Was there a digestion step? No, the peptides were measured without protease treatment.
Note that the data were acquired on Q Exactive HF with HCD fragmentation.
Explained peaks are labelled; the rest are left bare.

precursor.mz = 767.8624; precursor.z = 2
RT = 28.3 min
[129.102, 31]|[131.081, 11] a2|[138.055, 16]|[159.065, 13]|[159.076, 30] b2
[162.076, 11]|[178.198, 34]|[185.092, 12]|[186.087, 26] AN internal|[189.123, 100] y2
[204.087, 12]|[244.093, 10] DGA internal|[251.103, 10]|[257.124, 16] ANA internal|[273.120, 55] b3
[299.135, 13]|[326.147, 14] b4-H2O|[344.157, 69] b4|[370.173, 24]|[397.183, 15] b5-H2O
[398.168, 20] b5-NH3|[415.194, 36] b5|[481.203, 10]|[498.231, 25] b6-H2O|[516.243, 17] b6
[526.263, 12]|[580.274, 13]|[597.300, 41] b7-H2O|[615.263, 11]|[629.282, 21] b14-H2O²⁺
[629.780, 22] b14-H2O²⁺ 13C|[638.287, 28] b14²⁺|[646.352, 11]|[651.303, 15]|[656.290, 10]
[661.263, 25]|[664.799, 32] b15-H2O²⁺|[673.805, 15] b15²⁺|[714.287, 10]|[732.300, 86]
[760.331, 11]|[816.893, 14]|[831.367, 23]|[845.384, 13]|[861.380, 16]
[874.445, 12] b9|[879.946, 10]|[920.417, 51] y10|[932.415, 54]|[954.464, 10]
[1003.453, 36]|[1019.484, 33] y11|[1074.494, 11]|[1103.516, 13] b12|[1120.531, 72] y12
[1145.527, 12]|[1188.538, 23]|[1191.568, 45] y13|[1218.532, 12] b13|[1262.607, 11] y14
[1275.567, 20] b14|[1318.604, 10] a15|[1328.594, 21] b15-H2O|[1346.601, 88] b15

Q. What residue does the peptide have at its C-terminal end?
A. The residue is glycine (G).

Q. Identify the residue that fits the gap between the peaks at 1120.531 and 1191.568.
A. A gap of 71.037 fits alanine (A), residue mass 71.037.

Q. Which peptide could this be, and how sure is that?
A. SANAATVKMGGDDGALG (prob. 0.99)

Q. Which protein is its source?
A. Plastocyanin, chloroplastic (PETE, Q9SXW9), residues 68 to 84.